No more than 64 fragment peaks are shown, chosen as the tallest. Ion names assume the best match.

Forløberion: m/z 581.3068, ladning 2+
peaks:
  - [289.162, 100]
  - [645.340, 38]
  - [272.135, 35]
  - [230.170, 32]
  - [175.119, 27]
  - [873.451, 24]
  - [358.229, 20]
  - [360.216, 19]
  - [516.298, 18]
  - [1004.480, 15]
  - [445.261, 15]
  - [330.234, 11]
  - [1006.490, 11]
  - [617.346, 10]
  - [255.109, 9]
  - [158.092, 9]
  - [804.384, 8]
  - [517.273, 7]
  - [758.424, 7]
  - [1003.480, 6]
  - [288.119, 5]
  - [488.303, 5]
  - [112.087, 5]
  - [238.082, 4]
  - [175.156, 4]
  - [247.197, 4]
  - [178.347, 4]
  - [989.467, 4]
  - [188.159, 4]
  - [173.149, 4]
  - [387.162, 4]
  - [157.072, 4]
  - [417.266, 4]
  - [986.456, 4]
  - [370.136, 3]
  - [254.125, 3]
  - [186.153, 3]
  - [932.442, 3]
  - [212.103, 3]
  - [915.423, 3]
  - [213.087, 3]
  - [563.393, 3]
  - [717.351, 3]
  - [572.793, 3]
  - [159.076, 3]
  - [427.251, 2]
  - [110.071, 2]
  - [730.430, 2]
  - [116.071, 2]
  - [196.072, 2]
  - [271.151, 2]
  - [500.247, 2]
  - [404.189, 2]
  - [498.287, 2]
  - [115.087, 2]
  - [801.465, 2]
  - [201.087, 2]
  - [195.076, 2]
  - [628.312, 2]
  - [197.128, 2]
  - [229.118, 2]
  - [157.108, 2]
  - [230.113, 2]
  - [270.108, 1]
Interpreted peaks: {"y_1": 175.119, "y_2": 289.162, "y_3": 404.189, "y_4": 517.273, "y_6": 717.351, "y_7": 804.384, "b_1": 358.229, "b_2": 445.261, "b_3": 516.298, "b_4": 645.340, "b_5": 758.424, "b_6": 873.451, "y_1-18": 157.108, "y_1-17": 158.092, "y_2-18": 271.151, "y_2-17": 272.135, "y_3-17": 387.162, "y_4-17": 500.247, "b_2-18": 427.251, "b_3-18": 498.287, "b_4-17": 628.312, "a_1": 330.234, "a_2": 417.266, "a_3": 488.303, "a_4": 617.346, "a_5": 730.430, "precursor-17^2": 572.793, "internal-SA": 159.076, "internal-AE": 201.087, "internal-LD": 229.118, "internal-SAE-18": 270.108, "internal-SAE": 288.119, "immonium R-17": 112.087, "tag ion": 230.170}
Peptide call: [+229.1629]-QSAELDNR
Match confidence: very high, 99%
Mods: a TMT 6/10/11-plex tag on the N-terminus
Monoisotopic mass: 1160.5989 Da
Precursor mass error: +0.2 ppm
Matched intensity: 75%
Cleavages seen: 7 of 7
Residues whose order the peaks leave open: none

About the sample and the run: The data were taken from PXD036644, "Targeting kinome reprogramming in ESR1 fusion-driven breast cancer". The study's record names Homo sapiens and Mus musculus. The digestion used trypsin. The measurements used LTQ Orbitrap as the mass spectrometer and HCD for fragmentation.